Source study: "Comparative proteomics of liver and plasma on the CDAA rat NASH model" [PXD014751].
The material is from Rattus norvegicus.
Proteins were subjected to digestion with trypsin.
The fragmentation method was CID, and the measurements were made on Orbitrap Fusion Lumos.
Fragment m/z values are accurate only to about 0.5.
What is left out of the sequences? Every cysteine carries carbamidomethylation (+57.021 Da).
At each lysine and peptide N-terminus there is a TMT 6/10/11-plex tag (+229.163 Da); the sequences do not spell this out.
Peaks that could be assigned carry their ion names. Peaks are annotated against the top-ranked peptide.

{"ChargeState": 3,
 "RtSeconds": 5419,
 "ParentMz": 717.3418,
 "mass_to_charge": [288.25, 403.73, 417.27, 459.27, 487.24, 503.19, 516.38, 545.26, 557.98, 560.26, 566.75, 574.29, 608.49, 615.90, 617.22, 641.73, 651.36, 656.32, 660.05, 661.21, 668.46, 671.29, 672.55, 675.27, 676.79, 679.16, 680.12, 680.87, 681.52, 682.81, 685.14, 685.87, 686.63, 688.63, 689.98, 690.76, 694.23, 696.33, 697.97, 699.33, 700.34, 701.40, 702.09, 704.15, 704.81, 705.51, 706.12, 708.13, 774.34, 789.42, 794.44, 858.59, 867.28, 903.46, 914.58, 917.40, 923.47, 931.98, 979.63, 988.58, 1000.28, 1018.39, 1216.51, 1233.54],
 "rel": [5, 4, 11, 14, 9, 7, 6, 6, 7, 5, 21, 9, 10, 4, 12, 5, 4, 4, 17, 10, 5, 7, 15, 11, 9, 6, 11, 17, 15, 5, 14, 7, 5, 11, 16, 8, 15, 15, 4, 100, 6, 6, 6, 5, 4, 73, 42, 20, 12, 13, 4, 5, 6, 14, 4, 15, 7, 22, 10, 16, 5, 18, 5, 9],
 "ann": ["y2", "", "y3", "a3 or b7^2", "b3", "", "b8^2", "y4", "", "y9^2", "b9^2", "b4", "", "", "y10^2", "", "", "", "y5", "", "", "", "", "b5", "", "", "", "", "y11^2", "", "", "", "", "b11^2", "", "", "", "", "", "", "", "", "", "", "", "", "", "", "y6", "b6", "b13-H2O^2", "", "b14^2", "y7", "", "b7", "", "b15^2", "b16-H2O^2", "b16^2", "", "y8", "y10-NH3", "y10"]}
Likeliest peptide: ASVSTNQNTDENDQELR
ID confidence: 0.99
Mods: only the fixed ones
Mass error: -2.3 ppm
Intensity explained: 38%
Backbone bonds with an ion: 14 of 16
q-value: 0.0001
Protein: Tankyrase 1 binding protein 1 (Tnks1bp1, D3ZF26)
Location: 882-898
Order not shown by the fragments: A1-V3